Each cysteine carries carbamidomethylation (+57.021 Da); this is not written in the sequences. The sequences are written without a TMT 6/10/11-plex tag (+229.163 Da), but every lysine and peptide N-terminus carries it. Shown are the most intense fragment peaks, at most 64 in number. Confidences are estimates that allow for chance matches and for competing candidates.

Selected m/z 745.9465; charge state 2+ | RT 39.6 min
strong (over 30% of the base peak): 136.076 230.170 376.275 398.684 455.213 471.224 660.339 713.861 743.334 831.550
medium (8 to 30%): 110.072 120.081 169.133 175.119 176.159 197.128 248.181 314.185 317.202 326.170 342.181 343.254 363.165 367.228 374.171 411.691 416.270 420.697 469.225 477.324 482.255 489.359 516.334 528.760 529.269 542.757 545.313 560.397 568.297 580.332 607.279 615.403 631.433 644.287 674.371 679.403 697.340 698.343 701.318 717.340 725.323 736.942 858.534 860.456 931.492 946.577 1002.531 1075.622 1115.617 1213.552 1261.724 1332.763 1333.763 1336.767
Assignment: SVEDSIAALK, 0.99
Precursor error: +1.8 ppm | Share of listed intensity explained: 36% | Bond coverage: 8 of 9 | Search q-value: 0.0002 | Source protein: ABC transporter substrate-binding protein (DQK91_16210, A0A6P1ZEA1) | Residues: 270-279 | Taxon: Oceanidesulfovibrio marinus
Fragment matches: 230.170 is cleaved tag; 317.202 is b_1+; 376.275 is y_1+; 416.270 is b_2+; 489.359 is y_2+; 545.313 is b_3+; 560.397 is y_3+; 631.433 is y_4+; 660.339 is b_4+; 736.942 is prec-H2O++; 831.550 is y_6+; 860.456 is b_6+; 931.492 is b_7+; 946.577 is y_7+; 1002.531 is b_8+; 1075.622 is y_8+; 1115.617 is b_9+

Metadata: The sample was prepared from Oceanidesulfovibrio marinus. The sample: run type: fraction series; strain: CS1; material: cells. The sample was digested using trypsin. Fragmentation was carried out by HCD, with Q Exactive Plus as the instrument.